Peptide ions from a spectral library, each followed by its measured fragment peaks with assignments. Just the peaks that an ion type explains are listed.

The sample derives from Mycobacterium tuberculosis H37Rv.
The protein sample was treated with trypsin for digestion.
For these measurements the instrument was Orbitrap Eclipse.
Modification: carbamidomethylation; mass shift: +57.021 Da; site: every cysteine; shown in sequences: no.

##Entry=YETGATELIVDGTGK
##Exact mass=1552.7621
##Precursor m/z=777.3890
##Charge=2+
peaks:
136.076 -> I=10000 Imm-Y
265.118 -> I=7596 a2
576.301 -> I=5298 y6
293.114 -> I=4634 b2
457.254 -> I=4208 y9-H2O++
362.204 -> I=3447 y4
129.102 -> I=3425 y1-H2O
1032.558 -> I=3413 y10
230.114 -> I=3329 internal TGA
477.233 -> I=3273 y5
212.103 -> I=3148 internal TGA-H2O
931.503 -> I=2902 y9
802.472 -> I=2610 y8
689.384 -> I=2599 y7
1261.678 -> I=2160 y13
1160.612 -> I=1842 y12
147.113 -> I=1786 y1
272.123 -> I=1649 internal VDG
Match probability: 0.99